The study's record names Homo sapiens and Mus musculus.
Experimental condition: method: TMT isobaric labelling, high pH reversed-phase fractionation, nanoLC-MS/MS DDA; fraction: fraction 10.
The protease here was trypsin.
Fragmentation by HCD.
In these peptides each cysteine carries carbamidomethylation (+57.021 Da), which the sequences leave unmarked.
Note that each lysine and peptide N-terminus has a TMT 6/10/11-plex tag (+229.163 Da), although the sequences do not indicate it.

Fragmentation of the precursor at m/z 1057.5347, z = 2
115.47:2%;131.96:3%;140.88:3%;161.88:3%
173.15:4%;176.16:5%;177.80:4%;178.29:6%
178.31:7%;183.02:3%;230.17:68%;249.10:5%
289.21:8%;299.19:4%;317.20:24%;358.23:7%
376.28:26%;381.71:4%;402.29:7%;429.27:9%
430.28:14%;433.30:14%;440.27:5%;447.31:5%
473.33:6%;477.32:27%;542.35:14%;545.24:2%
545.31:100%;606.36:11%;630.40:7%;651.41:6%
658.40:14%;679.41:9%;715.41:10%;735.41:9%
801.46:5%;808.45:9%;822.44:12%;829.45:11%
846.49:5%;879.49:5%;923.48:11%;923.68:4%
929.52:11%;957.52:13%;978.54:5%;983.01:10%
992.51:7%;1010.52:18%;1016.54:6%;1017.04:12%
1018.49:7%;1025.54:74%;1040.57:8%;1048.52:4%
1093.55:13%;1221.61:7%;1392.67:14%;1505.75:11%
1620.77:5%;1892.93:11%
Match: SLDIGNQM[+15.9949]STSEETK
Est. probability: 99%
Chemical formula: C81[13C]8H150N20[15N]2O34S; Calculated mass: 2113.0615 Da; Mass error: -3.1 ppm; Explained intensity: 71%; Protein match: SCY1-like protein 2 (Scyl2, Q8CFE4)
Marked peaks: intact tag = 230.17, a(1) = 289.21, b(1) = 317.20, y(1) = 376.28, a(2) = 402.29, b(2) = 430.28, y(2) = 477.32, b(3) = 545.31, y(3) = 606.36, a(4) = 630.40, b(4) = 658.40, b(5) = 715.41, y(4) = 735.41, a(6) = 801.46, y(5) = 822.44, b(6) = 829.45, y(6) = 923.48, a(7) = 929.52, b(7) = 957.52, y(7)-H2O = 992.51, y(7) = 1010.52, p-CH4SO^2 = 1025.54, p-H2O^2 = 1048.52, y(8)-CH4SO = 1093.55, y(9)-CH4SO = 1221.61, y(11)-CH4SO = 1392.67, y(12)-CH4SO = 1505.75